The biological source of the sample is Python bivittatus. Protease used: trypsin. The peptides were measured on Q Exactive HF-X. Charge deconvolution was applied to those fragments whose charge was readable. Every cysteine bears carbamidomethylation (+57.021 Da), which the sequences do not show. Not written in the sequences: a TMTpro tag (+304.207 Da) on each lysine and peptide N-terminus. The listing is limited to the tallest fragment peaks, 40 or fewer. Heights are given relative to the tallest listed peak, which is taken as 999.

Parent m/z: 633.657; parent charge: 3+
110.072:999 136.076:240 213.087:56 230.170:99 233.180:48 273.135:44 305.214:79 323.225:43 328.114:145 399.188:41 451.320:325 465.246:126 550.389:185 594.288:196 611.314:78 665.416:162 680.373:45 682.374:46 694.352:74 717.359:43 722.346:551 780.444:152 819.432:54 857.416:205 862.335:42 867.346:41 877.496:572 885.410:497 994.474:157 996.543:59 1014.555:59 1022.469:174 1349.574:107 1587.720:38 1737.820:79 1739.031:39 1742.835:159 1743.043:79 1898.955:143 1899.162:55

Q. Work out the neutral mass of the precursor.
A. From (m/z − 1.00728) × 3 we get 1897.949 Da.

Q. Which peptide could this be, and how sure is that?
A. CEQYHPDDVK 99%

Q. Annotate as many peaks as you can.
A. 110.072 -> imm(H); 136.076 -> imm(Y); 213.087 -> int PD; 305.214 -> tag ion; 328.114 -> int PDD; 451.320 -> y1; 465.246 -> b1; 550.389 -> y2; 594.288 -> b2; 665.416 -> y3; 694.352 -> a3; 722.346 -> b3; 780.444 -> y4; 857.416 -> a4; 877.496 -> y5; 885.410 -> b4; 994.474 -> a5; 996.543 -> y6-H2O; 1014.555 -> y6; 1022.469 -> b5; 1349.574 -> b8; 1898.955 -> precursor

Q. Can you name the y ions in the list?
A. y1, y2, y3, y4, y5 and y6.

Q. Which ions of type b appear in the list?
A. b1, b2, b3, b4, b5 and b8.

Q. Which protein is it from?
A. Uncharacterized protein LOC103053807 (LOC103053807, A0A9F2RAW8), residues 358 to 367.